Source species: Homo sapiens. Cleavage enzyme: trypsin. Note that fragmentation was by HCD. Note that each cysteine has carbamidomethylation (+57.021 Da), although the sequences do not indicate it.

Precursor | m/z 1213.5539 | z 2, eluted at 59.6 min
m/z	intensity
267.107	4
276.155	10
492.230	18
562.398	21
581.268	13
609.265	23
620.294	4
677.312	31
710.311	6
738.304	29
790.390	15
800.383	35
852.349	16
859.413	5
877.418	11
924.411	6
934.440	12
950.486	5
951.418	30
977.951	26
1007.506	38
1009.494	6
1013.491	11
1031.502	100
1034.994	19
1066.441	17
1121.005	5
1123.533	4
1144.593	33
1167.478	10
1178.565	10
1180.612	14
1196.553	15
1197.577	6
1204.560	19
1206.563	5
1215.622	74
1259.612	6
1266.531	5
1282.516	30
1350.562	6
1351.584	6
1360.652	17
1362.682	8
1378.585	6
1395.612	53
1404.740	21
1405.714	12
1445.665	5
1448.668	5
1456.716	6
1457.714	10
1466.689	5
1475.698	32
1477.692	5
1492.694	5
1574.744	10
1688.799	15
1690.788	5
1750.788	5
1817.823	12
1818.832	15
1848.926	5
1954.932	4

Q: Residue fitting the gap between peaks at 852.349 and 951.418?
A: A difference of 99.069 is observed; it matches valine (V), residue mass 99.068.

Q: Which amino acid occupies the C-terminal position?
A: K = lysine.

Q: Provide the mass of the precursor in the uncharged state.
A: First m/z − 1.00728, then × 2: 2425.093 Da.

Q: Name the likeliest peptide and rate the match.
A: {"GEGDIHENVDTDLPGSLGQSEEK": "firm, 99%"}

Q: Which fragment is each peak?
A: 267.107: HE internal | 276.155: y2 | 492.230: y4 | 581.268: a6 | 609.265: b6 | 620.294: y5 | 677.312: y6 | 710.311: a7 | 738.304: b7 | 790.390: y7 | 852.349: b8 | 859.413: y8-H2O | 877.418: y8 | 934.440: y9 | 951.418: b9 | 977.951: y18++ | 1013.491: y10-H2O | 1031.502: y10 | 1066.441: b10 | 1144.593: y11 | 1167.478: b11 | 1204.560: prec-H2O++ | 1259.612: y12 | 1282.516: b12 | 1360.652: y13 | 1378.585: b13-NH3 | 1395.612: b13 | 1475.698: y14 | 1574.744: y15 | 1688.799: y16 | 1817.823: y17 | 1818.832: y17 isotope | 1954.932: y18

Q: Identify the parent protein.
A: Jupiter microtubule associated homolog 1 (JPT1, Q9UK76), residues 100 to 122.

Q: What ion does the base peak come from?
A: The m/z 1031.502 peak is y10, meaning the last 10 residues (PGSLGQSEEK), charge 1+.